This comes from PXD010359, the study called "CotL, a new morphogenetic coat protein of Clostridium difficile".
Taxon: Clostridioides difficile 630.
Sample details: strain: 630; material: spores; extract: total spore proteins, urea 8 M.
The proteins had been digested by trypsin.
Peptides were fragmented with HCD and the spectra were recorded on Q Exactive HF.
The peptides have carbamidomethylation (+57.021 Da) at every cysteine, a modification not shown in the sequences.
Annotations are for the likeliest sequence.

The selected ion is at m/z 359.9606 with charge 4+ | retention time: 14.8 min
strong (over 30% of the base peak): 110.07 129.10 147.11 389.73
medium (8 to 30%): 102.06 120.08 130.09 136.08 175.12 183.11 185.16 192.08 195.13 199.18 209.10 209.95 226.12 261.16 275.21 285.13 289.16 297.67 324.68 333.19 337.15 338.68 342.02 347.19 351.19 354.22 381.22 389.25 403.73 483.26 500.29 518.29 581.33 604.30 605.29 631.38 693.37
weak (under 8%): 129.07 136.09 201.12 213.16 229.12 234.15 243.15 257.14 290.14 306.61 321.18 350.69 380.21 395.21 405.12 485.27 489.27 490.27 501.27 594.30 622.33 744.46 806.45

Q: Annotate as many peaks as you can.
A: 129.10 (y1-H2O); 110.07 (immonium H); 147.11 (y1); 130.09 (y1-NH3); 102.06 (immonium E); 631.38 (y5); 518.29 (y4); 209.10 (b2); 275.21 (y2); 500.29 (y4-H2O); 389.25 (y3); 693.37 (b6); 195.13 (y3(2+)); 403.73 (b7(2+)); 347.19 (b6(2+)); 338.68 (b6-NH3(2+)); 485.27 (internal-KEQV); 501.27 (y4-NH3); 744.46 (y6); 806.45 (b7); 395.21 (b7-NH3(2+)); 594.30 (b5)

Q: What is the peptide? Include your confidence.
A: AHKEQVIIENKK
Probability correct: 99%
Could also be: n/a

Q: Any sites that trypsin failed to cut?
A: Number missed: 2, directly after K3 and K11.

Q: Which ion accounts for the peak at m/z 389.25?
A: The ion y3 gives the peak at m/z 389.25; it corresponds to the last 3 residues (NKK), charge 1+.

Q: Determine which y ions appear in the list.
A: y1, y2, y3, y4, y5 and y6.

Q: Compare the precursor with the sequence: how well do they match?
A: Referenced to the computed m/z of 359.9610, the error is -1.0 ppm.